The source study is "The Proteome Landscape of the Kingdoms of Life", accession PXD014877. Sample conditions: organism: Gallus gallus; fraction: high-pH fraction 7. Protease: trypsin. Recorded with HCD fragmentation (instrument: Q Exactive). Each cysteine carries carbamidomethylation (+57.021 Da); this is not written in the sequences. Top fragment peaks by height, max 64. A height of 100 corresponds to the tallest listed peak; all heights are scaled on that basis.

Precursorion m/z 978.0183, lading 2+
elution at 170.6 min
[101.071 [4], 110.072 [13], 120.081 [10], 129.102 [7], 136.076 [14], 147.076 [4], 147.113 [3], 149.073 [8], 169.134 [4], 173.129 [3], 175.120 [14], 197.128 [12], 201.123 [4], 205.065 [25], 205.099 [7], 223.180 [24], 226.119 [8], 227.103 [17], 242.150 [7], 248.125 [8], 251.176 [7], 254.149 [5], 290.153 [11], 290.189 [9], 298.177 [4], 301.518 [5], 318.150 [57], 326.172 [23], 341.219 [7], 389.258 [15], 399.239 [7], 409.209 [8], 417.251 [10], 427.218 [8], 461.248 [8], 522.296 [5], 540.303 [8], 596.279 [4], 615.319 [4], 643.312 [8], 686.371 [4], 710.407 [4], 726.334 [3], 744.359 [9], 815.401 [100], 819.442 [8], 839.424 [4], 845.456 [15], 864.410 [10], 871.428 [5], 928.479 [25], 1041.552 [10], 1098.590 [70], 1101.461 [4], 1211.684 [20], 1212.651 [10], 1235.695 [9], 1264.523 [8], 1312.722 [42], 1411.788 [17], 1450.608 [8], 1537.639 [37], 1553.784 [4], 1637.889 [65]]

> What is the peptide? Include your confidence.
M(+15.99)GLPEVTIGLLPGAEGTQR
How sure: very high

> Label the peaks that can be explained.
815.401 is y8+; 1098.590 is y11+; 1637.889 is y16+; 318.150 is b3+; 1312.722 is y13+; 928.479 is y9+; 205.065 is b2+; 326.172 is int PEV; 1211.684 is y12+; 1411.788 is y14+; 227.103 is int PE; 175.120 is y1+; 290.153 is a3+; 744.359 is b7+; 540.303 is int PEVTI; 819.442 is y16++; 226.119 is int PGA; 643.312 is b6+; 427.218 is int PEVT; 461.248 is y4+; 254.149 is b3-CH4SO+; 101.071 is immonium Q; 201.123 is int VT; 615.319 is a6+; 839.424 is b8-H2O+; 173.129 is int VT-CO

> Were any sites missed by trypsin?
It has none.